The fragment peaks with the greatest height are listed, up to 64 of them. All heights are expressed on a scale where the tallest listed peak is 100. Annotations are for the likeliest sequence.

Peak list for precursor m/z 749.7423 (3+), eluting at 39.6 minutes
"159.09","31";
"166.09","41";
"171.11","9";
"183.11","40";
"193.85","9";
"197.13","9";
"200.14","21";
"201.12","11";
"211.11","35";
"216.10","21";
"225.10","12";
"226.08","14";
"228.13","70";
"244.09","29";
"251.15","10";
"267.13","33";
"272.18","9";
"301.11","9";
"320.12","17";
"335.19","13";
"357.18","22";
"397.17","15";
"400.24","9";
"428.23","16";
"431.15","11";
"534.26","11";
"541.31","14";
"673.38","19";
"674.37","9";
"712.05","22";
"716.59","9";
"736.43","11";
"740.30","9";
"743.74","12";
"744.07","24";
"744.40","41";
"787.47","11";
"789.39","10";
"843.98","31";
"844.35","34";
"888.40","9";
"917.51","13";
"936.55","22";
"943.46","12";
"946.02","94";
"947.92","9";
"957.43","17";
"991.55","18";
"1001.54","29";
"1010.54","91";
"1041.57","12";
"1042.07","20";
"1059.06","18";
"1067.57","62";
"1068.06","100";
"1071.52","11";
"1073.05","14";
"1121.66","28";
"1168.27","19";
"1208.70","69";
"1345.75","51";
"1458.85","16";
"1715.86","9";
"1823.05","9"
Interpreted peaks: y1 (166.09), y2 (267.13), y6 (736.43), y8 (936.55), y10 (1121.66), y11 (1208.70), y12 (1345.75), y12^2+ (673.38), y13 (1458.85), y15^2+ (843.98), y16^2+ (917.51), y17^2+ (946.02), y18^2+ (1010.54), y19^2+ (1067.57), y19^3+ (712.05), b2 (228.13), b3 (357.18), b19^2+ (1041.57), y18-18^2+ (1001.54), y19-17^2+ (1059.06), b2-17 (211.11), b4-17 (397.17), a2 (200.14), precursor-18^3+ (743.74), precursor-17^3+ (744.07), int. SI-18 (183.11), int. SI (201.12), int. NE-28 (216.10), int. HS (225.10), int. NE-18 (226.08), int. NE (244.09), int. LH (251.15), int. NEG (301.11), int. GFD (320.12), precursor-17^3+ isotope (744.40), b19^2+ isotope (1042.07), y19^2+ isotope (1068.06)
Proposed peptide: INEGFDLLHSGKSIRTVLTF [almost certain]
Modifications: none
Theoretical neutral mass: 2246.2059 Da
Mass error: -0.4 ppm
Bond coverage: 13 of 19
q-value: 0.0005
Precursor neutral mass: 2246.205 Da
Stretches of unproven order: D6-L7, G11-K12, S13-I14, R15-L18

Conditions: The protease used was trypsin. Precursor fragmentation: HCD.